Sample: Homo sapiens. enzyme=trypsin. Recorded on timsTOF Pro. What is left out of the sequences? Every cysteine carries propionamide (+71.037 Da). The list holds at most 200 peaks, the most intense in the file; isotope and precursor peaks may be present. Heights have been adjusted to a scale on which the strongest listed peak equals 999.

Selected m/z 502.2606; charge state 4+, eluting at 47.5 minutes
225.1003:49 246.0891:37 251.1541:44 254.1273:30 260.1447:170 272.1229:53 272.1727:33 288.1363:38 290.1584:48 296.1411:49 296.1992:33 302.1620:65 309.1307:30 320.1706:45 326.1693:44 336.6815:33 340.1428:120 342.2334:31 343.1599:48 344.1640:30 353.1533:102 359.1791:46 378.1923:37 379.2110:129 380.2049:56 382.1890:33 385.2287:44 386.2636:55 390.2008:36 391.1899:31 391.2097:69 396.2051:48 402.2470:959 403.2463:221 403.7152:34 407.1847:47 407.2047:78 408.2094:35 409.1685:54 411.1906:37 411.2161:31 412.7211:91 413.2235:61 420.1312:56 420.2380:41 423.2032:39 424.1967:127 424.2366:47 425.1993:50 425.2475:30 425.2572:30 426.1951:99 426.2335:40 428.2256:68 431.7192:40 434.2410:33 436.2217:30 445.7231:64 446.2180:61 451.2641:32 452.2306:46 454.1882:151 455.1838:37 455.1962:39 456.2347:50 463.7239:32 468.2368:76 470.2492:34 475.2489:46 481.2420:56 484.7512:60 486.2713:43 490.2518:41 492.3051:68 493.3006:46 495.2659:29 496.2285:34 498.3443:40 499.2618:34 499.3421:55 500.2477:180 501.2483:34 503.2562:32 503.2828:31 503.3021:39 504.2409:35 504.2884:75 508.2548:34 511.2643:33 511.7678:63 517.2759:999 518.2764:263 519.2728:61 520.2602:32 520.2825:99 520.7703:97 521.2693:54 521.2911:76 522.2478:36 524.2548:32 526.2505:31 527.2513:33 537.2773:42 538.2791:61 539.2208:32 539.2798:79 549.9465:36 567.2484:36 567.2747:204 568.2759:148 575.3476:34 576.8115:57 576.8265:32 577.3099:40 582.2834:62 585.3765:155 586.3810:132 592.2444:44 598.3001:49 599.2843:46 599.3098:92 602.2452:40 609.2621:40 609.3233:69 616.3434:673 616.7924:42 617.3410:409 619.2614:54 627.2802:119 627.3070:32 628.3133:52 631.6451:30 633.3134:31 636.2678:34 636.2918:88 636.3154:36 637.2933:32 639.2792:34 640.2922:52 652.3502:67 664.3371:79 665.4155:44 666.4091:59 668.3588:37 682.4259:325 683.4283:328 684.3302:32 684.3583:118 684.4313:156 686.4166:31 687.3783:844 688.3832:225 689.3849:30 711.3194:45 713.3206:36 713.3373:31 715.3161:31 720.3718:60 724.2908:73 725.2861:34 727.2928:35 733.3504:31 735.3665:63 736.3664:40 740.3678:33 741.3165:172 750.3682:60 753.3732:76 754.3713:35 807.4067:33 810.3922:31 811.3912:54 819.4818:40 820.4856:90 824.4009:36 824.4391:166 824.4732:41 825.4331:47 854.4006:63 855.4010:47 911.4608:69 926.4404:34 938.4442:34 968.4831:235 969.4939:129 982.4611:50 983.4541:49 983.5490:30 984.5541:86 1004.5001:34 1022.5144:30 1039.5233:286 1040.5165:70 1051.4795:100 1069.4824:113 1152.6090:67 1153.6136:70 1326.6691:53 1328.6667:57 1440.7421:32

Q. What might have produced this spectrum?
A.
1. INMAHLCIAGSHAVN(deam)GVAR (prob. 0.99)

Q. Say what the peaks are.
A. int SH (225.1003) | int NM (246.0891) | int LC-CO (260.1447) | int VN(deam)G (272.1229) | int LC (288.1363) | int MAH (340.1428) | int AVN(deam)G (343.1599) | b3 (359.1791) | y4 (402.2470) | y4 M+1 (403.2463) | y8++ (412.7211) | y8++ M+1 (413.2235) | int HLC (425.1993) | int NMAH (454.1882) | int NMAH M+1 (455.1962) | y9++ (456.2347) | b8-H2O++ (475.2489) | y10++ (484.7512) | y5-NH3 (500.2477) | y5-NH3 M+1 (501.2483) | y11-H2O++ (511.2643) | y5 (517.2759) | y5 M+1 (518.2764) | y11++ (520.2602) | int HLCI (538.2791) | b10-H2O++ (539.2798) | y16+++ (549.9465) | b5 (567.2747) | b5 M+1 (568.2759) | y12++ (576.8115) | y12++ M+1 (577.3099) | y6-NH3 (599.3098) | y6 (616.3434) | y6 M+1 (617.3410) | y18+++ (631.6451) | y7 (687.3783) | y7 M+1 (688.3832) | y7 M+2 (689.3849) | y14++ (720.3718) | y8-NH3 (807.4067) | y8 (824.4391) | b7 (854.4006) | b7 M+1 (855.4010) | y9 (911.4608) | y18-NH3++ (938.4442) | y10 (968.4831) | y10 M+1 (969.4939) | y11-NH3 (1022.5144) | y11 (1039.5233) | y12 (1152.6090) | y12 M+1 (1153.6136) | y13 (1326.6691)

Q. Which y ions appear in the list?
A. y4, y5, y6, y7, y8, y9, y10, y11, y12, y13, y14, y16 and y18.

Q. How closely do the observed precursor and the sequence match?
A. Calculated m/z: 502.2569; error: +7.3 ppm.

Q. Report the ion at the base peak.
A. The peak at m/z 517.2759 is the ion y5, which here means the last 5 residues (NGVAR), charge 1+.

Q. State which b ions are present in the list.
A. b3, b5 and b7.